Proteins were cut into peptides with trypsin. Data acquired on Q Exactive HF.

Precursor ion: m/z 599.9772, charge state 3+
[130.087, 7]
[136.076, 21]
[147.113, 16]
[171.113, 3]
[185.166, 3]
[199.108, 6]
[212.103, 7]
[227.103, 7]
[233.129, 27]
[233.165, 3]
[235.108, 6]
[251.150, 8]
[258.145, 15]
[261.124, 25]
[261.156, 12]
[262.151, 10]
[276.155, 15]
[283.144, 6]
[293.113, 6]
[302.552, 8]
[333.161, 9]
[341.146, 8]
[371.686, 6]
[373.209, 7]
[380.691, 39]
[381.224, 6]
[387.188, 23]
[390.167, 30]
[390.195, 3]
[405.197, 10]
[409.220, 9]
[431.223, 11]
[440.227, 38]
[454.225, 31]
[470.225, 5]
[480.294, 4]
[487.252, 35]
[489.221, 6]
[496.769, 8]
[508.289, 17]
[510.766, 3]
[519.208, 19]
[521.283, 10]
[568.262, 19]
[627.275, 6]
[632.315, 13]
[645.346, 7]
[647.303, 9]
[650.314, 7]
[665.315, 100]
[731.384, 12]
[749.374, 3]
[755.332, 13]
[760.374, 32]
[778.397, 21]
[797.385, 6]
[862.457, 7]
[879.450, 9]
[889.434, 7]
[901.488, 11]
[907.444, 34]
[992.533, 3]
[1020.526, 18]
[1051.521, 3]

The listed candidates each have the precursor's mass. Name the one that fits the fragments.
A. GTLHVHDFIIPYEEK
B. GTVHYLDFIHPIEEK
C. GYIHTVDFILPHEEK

GTLHVHDFIIPYEEK, candidate A. The counts of b and y ions that match are 16 for A, 4 for B and 3 for C.

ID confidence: firm
Interpreted peaks: 147.113 y1, 276.155 y2, 405.197 y3, 568.262 y4, 665.315 y5, 333.161 y5++, 778.397 y6, 409.220 b4, 508.289 b5, 645.346 b6, 760.374 b7, 380.691 b7++, 907.444 b8, 454.225 b8++, 1020.526 b9, 510.766 b9++, 130.087 y1-NH3, 258.145 y2-H2O, 387.188 y3-H2O, 647.303 y5-H2O, 371.686 b7-H2O++, 889.434 b8-H2O, 381.224 a4, 480.294 a5, 879.450 a8, 992.533 a9, 233.129 int(PY-CO), 251.150 int(LH), 261.124 int(PY), 293.113 int(YE), 390.167 int(PYE), 489.221 int(HVHD), 519.208 int(PYEE), 136.076 imm Y